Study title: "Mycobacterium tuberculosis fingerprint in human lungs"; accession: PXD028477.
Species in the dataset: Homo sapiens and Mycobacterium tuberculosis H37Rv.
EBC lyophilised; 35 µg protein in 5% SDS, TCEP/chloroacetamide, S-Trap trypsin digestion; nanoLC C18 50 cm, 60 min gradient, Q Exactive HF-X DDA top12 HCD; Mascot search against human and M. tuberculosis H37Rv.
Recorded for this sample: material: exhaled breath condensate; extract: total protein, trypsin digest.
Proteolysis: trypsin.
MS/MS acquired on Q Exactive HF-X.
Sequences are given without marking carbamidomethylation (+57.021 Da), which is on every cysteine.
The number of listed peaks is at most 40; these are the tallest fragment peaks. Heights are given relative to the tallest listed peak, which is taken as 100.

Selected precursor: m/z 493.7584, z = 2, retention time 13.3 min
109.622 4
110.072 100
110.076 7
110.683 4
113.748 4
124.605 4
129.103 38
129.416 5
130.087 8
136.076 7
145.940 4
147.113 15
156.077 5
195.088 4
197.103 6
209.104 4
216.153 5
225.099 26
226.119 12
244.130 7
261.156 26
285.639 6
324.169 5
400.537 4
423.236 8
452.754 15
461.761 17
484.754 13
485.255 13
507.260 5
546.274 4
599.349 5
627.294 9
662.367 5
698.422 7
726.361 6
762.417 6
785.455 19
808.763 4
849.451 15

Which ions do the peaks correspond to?
110.072: H immonium
129.103: y1-H2O
130.087: y1-NH3
147.113: y1
197.103: a2
225.099: b2
244.130: y2-NH3
261.156: y2
285.639: b5^2+
324.169: b3
423.236: b4
461.761: precursor-CH4SO^2+
484.754: precursor-H2O^2+
485.255: precursor-H2O^2+ isotope
599.349: y6-CH4SO
627.294: b6
662.367: b7-CH4SO
698.422: y7-CH4SO
726.361: b7
762.417: y7
785.455: y8-CH4SO
849.451: y8

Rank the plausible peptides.
HSVVM[+15.9949]GVNK 0.99

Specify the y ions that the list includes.
y1, y2, y7 and y8.

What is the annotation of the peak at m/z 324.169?
That peak, m/z 324.169, is b3: the first 3 residues (HSV), charge 1+.

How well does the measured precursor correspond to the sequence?
The expected m/z is 493.7580, making the error +0.8 ppm.

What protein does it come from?
Possible conserved exported protein (Rv0309, O07236, Mycobacterium tuberculosis), residues 162 to 170.